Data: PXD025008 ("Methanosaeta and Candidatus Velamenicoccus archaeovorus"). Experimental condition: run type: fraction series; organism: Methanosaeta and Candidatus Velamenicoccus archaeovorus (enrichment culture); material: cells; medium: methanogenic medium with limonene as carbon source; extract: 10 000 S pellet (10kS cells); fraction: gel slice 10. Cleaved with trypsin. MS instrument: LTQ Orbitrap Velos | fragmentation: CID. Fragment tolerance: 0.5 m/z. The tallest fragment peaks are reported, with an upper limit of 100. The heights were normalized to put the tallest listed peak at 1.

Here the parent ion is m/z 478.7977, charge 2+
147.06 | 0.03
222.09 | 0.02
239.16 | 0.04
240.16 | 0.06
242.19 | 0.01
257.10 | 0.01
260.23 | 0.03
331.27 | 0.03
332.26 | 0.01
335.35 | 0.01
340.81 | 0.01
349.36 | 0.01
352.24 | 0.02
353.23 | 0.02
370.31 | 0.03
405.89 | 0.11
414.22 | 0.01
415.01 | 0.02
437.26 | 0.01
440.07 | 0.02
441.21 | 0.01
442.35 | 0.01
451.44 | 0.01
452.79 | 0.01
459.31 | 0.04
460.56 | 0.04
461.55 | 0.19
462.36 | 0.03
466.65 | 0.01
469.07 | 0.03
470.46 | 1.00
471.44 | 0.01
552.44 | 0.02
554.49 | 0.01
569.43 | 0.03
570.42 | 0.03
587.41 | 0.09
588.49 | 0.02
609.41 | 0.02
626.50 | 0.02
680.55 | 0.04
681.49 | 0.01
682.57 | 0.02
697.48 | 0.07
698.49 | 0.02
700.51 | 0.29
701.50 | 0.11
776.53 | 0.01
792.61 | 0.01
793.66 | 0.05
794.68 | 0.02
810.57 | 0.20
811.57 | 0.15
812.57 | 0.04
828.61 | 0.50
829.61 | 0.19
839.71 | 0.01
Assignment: KQIQQALK (firm)
PTMs: none
Molecular formula: C42H77N13O12
Cleavages seen: 7 of 7
Measured neutral mass: 955.581 Da
Residues whose order the peaks leave open: none
Explained peaks: y1 = 147.06, b2-H2O = 239.16, b2-NH3 = 240.16, y2 = 260.23, y3 = 331.27, b3 = 370.31, b7 2+ = 405.89, y7 2+ = 415.01, y4 = 459.31, y5-H2O = 569.43, y5 = 587.41, y5 13C = 588.49, b6-NH3 = 680.55, b6-NH3 13C = 681.49, b6 = 697.48, b6 13C = 698.49, y6 = 700.51, y6 13C = 701.50, b7-NH3 = 793.66, b7-NH3 13C = 794.68, b7 = 810.57, y7 = 828.61, y7 13C = 829.61